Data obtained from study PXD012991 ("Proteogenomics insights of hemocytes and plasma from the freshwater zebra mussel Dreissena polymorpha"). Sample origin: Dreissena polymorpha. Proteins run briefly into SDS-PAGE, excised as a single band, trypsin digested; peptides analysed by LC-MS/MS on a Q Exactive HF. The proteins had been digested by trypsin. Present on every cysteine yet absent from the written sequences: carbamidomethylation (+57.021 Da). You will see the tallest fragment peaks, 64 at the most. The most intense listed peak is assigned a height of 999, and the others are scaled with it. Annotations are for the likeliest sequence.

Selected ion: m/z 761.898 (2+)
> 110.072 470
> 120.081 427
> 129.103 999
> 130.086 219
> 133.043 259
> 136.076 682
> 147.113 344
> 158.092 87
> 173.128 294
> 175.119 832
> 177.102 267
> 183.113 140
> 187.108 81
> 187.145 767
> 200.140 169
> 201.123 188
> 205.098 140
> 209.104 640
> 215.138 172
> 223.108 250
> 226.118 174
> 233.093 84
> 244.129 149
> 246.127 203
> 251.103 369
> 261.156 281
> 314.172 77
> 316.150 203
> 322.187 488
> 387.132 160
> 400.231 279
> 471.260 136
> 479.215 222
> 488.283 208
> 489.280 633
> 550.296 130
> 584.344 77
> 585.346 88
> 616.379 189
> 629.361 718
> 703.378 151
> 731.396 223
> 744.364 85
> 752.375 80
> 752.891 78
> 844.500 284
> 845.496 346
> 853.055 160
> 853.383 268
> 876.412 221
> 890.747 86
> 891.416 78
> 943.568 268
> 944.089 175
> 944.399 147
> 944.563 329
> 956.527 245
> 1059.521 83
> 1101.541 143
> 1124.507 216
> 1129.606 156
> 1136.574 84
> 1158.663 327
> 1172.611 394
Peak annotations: y_1 +K (147.113); y_3 +GG (261.156); y_7 (629.361); y_10 +PMV (956.527); b_2 +AH (209.104); b_3 +L (322.187); y_1-18 (129.103); y_1-17 (130.086); y_2-17 (187.108); y_3-17 (244.129); prec-18^2+ (752.891); Imm-H (110.072)
Likeliest peptide: AHLMNPMVPGLTGGK - high
Mods: none
Theoretical neutral mass: 1521.7796 Da
Bond coverage: 6 of 14
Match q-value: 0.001